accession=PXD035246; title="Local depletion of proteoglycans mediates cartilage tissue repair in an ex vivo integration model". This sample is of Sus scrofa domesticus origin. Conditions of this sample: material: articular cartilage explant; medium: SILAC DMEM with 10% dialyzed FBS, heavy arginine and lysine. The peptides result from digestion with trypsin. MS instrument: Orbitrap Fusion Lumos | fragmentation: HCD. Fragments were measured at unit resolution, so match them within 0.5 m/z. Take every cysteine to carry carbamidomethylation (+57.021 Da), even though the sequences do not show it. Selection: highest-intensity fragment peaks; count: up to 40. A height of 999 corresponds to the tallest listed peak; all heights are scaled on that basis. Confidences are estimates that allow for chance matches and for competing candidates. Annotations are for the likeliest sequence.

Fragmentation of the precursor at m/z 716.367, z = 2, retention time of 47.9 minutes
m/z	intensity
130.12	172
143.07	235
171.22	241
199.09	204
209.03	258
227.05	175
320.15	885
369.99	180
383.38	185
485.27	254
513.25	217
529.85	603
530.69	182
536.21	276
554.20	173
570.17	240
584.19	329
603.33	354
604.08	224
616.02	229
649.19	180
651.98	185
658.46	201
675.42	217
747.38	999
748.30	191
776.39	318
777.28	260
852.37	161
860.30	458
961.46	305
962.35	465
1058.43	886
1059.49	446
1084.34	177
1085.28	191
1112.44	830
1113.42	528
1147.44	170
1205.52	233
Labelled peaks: 747.38 is y(6); 1058.43 is y(9); 529.85 is y(9)²⁺; 860.30 is y(7); 1059.49 is y(9) iso1; 603.33 is y(10)²⁺; 584.19 is y(5); 961.46 is y(8); 209.03 is b(2)-H2O; 485.27 is y(4); 1205.52 is y(10); 199.09 is a(2); 748.30 is y(6) iso1; 651.98 is y(11)²⁺; 369.99 is y(3); 227.05 is b(2); 554.20 is b(5)-H2O
Sequence: EPFPTIYVDSQK[Label:13C(6)15N(2)]
Estimated probability: 99%
Monoisotopic mass: 1430.7173 Da
Intensity explained: 48%
Precursor neutral mass: 1430.719 Da